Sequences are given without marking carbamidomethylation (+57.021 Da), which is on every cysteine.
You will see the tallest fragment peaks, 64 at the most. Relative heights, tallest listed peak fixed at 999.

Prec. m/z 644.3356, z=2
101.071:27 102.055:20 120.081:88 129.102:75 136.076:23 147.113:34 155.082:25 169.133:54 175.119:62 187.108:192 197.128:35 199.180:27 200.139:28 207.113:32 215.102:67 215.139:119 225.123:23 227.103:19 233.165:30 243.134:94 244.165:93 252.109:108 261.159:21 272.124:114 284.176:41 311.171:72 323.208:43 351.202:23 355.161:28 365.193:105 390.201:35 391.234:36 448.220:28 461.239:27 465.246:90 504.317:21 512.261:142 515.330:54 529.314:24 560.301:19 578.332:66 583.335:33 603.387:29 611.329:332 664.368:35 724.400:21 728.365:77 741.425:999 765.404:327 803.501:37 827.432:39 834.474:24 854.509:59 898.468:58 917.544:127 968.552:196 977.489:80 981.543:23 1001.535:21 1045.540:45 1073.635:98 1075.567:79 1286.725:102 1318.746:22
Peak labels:
147.113  y1 +K
728.365  y6
827.432  y7 +V
898.468  y8 +A
1045.540  y9 +F
243.134  b2 +(+42.01)-SL
390.201  b3 +F
461.239  b4 +A
129.102  y1-H2O
664.368  y6-CH4SO
834.474  y8-CH4SO
981.543  y9-CH4SO
225.123  b2-H2O
102.055  a1
215.139  a2
120.081  immonium F
136.076  immonium Y
Leading candidate: (+42.01)-SLFAVSAIM(+15.99)YK, 0.40

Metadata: Derived from Nicotiana benthamiana. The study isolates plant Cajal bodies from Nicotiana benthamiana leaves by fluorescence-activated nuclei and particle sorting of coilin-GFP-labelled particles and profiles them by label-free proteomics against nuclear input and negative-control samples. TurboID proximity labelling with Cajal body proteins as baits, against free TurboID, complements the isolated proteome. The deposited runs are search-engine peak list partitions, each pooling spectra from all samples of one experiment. Sample details: material: leaf nuclear fractions and isolated Cajal bodies; extract: fluorescence-activated sorted nuclei and particles, crosslink reversed; method: label-free, Orbitrap Exploris 480, top20 HCD; pooled peak list. The proteins were cleaved with trypsin. Multiply charged fragments may be listed at their singly charged m/z, since the data were charge-deconvoluted.